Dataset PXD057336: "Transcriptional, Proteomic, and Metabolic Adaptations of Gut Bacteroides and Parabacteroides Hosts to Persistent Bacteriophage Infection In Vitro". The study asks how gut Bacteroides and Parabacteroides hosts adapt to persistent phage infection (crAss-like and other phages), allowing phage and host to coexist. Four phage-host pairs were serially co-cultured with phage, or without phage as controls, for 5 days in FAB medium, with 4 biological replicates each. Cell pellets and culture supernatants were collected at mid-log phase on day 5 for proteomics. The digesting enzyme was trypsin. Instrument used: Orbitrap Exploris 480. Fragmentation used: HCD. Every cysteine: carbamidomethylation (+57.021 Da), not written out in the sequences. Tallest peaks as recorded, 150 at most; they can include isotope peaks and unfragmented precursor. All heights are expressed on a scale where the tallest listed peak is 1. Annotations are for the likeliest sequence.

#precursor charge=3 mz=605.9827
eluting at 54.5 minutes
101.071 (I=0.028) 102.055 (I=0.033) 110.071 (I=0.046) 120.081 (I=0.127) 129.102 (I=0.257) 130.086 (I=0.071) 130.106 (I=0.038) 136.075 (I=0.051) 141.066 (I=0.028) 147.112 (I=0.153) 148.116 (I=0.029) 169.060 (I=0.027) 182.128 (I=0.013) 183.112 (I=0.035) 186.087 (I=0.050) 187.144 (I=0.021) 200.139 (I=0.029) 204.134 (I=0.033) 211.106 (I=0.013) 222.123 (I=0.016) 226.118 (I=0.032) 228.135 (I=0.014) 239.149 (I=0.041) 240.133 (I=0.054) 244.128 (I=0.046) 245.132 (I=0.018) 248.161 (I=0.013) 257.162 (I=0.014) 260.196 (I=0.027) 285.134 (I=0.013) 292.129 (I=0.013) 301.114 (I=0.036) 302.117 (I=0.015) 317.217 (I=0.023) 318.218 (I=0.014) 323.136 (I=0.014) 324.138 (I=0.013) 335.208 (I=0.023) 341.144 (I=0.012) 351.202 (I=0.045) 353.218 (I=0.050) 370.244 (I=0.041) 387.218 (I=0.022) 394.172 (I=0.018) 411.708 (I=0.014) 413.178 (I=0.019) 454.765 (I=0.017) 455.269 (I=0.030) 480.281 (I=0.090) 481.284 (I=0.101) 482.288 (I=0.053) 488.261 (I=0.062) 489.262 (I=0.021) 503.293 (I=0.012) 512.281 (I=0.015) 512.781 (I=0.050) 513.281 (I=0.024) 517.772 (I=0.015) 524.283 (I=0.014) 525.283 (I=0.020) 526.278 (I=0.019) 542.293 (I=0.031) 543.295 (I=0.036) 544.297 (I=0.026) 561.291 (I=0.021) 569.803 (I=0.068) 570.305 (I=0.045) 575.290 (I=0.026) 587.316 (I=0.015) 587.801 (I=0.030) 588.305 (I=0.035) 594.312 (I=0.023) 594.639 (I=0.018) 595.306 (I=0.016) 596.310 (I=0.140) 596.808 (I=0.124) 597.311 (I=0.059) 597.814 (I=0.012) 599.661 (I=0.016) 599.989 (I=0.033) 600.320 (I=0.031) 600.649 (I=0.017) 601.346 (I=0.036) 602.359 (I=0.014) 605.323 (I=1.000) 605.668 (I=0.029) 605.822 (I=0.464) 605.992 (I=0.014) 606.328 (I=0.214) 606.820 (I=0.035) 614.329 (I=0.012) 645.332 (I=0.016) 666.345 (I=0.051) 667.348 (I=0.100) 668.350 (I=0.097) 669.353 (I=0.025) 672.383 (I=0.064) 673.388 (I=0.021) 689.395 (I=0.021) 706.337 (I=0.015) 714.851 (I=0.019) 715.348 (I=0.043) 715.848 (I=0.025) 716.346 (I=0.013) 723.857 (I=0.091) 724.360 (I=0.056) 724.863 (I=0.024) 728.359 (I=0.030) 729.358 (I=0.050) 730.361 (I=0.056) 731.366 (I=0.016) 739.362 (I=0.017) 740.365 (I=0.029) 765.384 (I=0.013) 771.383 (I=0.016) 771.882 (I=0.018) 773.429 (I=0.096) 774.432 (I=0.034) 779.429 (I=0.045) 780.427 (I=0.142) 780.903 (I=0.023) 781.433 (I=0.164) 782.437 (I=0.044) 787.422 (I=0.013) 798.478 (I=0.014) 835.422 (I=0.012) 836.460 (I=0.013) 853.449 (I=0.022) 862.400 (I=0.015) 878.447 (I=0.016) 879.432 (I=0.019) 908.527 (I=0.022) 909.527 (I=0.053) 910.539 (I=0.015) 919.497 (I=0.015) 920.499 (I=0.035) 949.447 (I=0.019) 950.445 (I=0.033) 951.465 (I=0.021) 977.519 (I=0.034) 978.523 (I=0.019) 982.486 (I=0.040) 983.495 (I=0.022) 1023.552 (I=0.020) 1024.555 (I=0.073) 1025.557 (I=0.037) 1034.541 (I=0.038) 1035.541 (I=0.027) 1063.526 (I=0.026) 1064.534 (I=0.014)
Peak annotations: 147.112 (y1 +K); 204.134 (y2 +G); 351.202 (y3 +F); 488.261 (y4 +H); 601.346 (y5 +I); 672.383 (y6 +A); 773.429 (y7 +T); 387.218 (y7(2+)); 920.499 (y8 +F); 977.519 (y9 +G); 1034.541 (y10 +G); 517.772 (y10(2+)); 723.857 (y14(2+)); 257.162 (b2 +QK); 370.244 (b3 +L); 835.422 (b16(2+)); 129.102 (y1-H2O); 130.086 (y1-NH3); 714.851 (y14-H2O(2+)); 715.348 (y14-NH3(2+)); 771.882 (y15-NH3(2+)); 239.149 (b2-H2O); 240.133 (b2-NH3); 120.081 (b2-H2O(2+)); 353.218 (b3-NH3); 765.384 (b7-NH3); 411.708 (b8-NH3(2+)); 878.447 (b9-H2O); 879.432 (b9-NH3); 101.071 (a1); 599.989 (precursor-H2O(3+)); 605.992 (precursor(3+)); 413.178 (internal PSNN); 110.071 (imm H); 130.106 (y1-H2O M+1); 148.116 (y1 M+1); 489.262 (y4 M+1); 600.320 (precursor-H2O(3+) M+1); 600.649 (precursor-H2O(3+) M+2); 673.388 (y6 M+1); 715.848 (y14-NH3(2+) M+1); 716.346 (y14-NH3(2+) M+2); 724.360 (y14(2+) M+1); 724.863 (y14(2+) M+2); 774.432 (y7 M+1); 978.523 (y9 M+1); 1035.541 (y10 M+1)
First choice: QKLPSNNGGFTAIHFGK - 90%
Mods: none; Theoretical neutral mass: 1814.9428 Da; Error: -9.1 ppm; Explained intensity: 29%; Order taken from the database: Q1-K2, P4-N7